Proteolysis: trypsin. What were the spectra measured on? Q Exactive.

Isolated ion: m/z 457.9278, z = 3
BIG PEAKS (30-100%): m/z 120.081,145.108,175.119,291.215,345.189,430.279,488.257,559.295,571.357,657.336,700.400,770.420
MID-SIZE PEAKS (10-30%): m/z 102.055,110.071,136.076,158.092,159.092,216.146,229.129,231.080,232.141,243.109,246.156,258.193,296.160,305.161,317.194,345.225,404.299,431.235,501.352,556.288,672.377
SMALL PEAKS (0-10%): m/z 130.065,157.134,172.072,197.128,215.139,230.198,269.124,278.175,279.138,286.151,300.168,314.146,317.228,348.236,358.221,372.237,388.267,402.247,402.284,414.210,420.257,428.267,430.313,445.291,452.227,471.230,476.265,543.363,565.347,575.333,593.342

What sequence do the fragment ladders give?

The precursor appears at m/z 457.9278 with charge 3+; its neutral mass is 1370.762 Da.

With water plus a proton (19.018) as the starting point, the y ladder from the C-terminus reads:
y1 175.119: +156.101 = R
y2 246.156: +71.037 = A
y3 317.194: +71.038 = A
y4 431.235: +114.041 = N
y5 488.257: +57.022 = G
y6 559.295: +71.038 = A
y7 672.377: +113.082 = L/I
From the end of the y ladder to the whole peptide (MH+): 699.39 = an open gap

The b series goes from the N-terminus, and its starting value is a proton (1.007):
b1 216.146: +215.139 = A with the terminal +144.10
b2 345.189: +129.043 = E
b4 571.357: +226.168 = maybe L/I + L/I
b5 700.400: +129.043 = E

These singly charged ions give only part of the sequence: (itraq4)-AE[226.168 Da]ELAGNAAR. Mass does not tell L from I, so L stands for either.

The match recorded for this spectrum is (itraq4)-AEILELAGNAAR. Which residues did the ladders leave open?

226.168: IL, 226.168 by calculation
The peptide's calculated mass is 1370.764 Da.

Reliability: firm, 99%
Assignments: 175.119 (y1), 246.156 (y2), 317.194 (y3), 431.235 (y4), 488.257 (y5), 559.295 (y6), 672.377 (y7), 216.146 (b1), 345.189 (b2), 571.357 (b4), 700.400 (b5), 158.092 (y1-NH3), 229.129 (y2-NH3), 300.168 (y3-NH3), 414.210 (y4-NH3), 471.230 (y5-NH3), 430.279 (a3), 543.363 (a4), 172.072 (int(GN)), 243.109 (int(AGN)), 314.146 (int(AGNA)), 102.055 (Imm-E), 145.108 (tag ion)